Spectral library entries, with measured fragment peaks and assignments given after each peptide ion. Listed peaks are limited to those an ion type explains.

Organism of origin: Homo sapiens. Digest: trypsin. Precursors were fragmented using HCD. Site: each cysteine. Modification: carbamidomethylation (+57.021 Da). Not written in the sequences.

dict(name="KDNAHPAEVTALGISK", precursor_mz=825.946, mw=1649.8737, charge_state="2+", ms2=[(110.072,11,"imm(H)"),(129.103,17,"y(1)-H2O"),(147.113,7,"y(1)"),(216.136,11,"a(2)"),(234.146,33,"y(2)"),(298.141,10,"internal-PAE"),(347.230,6,"y(3)"),(397.209,9,"internal-PAEV"),(404.252,28,"y(4)"),(429.212,9,"b(4)"),(438.177,7,"internal-DNAH"),(517.336,15,"y(5)"),(538.276,30,"a(5)"),(548.261,16,"b(5)-H2O"),(549.246,17,"b(5)-NH3"),(558.776,7,"b(11)-H2O++"),(566.271,93,"b(5)"),(567.785,9,"b(11)++"),(569.294,6,"internal-PAEVTA"),(588.376,10,"y(6)"),(652.838,16,"b(13)++"),(689.424,9,"y(7)"),(704.390,6,"y(14)++"),(788.498,7,"y(8)"),(816.943,10,"prec-H2O++"),(863.407,6,"b(8)"),(962.470,7,"b(9)"),(1085.626,100,"y(11)"),(1134.550,10,"b(11)"),(1222.691,9,"y(12)"),(1247.646,10,"b(12)"),(1304.659,14,"b(13)"),(1417.741,11,"b(14)")])
Match probability: 99%

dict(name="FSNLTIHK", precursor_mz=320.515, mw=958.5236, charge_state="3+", ms2=[(110.072,9,"imm(H)"),(120.081,100,"imm(F)"),(129.103,3,"y(1)-H2O"),(130.087,3,"y(1)-NH3"),(147.113,6,"y(1)"),(174.087,2,"internal-SN-CO"),(202.083,15,"internal-SN"),(207.113,5,"a(2)"),(235.108,2,"b(2)"),(251.151,7,"internal-IH"),(266.161,7,"y(2)-H2O"),(284.172,13,"y(2)"),(331.140,2,"b(3)-H2O"),(349.151,4,"b(3)"),(352.199,4,"internal-TIH"),(363.219,2,"y(6)++"),(397.256,7,"y(3)"),(397.730,2,"y(7)-H2O++"),(398.225,4,"y(7)-NH3++"),(406.735,7,"y(7)++"),(498.304,15,"y(4)"),(593.377,3,"y(5)-H2O"),(611.388,12,"y(5)")])
Match probability: 99%

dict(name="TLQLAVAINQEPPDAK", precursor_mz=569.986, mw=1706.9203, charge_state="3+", ms2=[(129.104,6,"y(1)-H2O"),(157.136,6,"internal-LA-CO"),(185.131,6,"internal-LA"),(187.147,35,"a(2)"),(214.158,4,"internal-LQ-CO"),(215.142,12,"b(2)"),(218.153,20,"y(2)"),(242.153,13,"internal-LQ"),(243.112,9,"internal-NQ"),(310.143,12,"internal-PPD"),(313.191,7,"internal-QLA"),(343.202,12,"b(3)"),(355.238,6,"internal-LQL"),(372.155,5,"internal-NQE"),(381.183,4,"internal-PPDA"),(430.236,16,"y(4)"),(456.288,6,"b(4)"),(527.287,100,"y(5)"),(608.388,4,"b(6)-H2O"),(626.395,10,"b(6)"),(638.323,11,"y(6)-H2O"),(656.334,12,"y(6)"),(680.403,5,"b(7)-NH3"),(697.432,10,"b(7)"),(767.368,7,"y(7)-NH3"),(784.393,7,"y(7)"),(881.413,7,"y(8)-NH3"),(898.438,15,"y(8)")])
Match probability: 99%